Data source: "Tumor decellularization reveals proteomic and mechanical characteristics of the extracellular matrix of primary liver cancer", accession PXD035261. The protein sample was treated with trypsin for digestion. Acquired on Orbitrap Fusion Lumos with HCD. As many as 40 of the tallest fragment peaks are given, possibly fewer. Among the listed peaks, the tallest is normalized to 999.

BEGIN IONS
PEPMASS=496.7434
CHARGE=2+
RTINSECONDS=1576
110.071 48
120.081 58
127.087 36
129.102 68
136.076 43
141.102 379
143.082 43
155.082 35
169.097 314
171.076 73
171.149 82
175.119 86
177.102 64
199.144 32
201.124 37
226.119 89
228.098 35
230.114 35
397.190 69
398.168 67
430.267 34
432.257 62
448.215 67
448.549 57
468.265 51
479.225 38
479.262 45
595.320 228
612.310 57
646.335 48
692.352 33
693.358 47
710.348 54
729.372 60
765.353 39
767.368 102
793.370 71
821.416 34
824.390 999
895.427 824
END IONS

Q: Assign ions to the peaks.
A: y1 +R (175.12), y4 +ASV (432.26), y5 +Y (595.32), y6 +D (710.35), y7 +G (767.37), y8 +G (824.39), y9 +A (895.43), y9++ (448.22), b2 +PA (169.10), b3 +G (226.12), b5 +GD (398.17), a2 (141.10), immonium Y (136.08)

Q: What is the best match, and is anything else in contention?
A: PAGGDYASVR
Probability correct: 0.99

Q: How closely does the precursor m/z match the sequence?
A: Error -0.1 ppm vs. calculated m/z 496.7434.

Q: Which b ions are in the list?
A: b2, b3 and b5.

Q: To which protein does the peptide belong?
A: Protein FAM151A (FAM151A, Q8WW52), residues 543 to 552.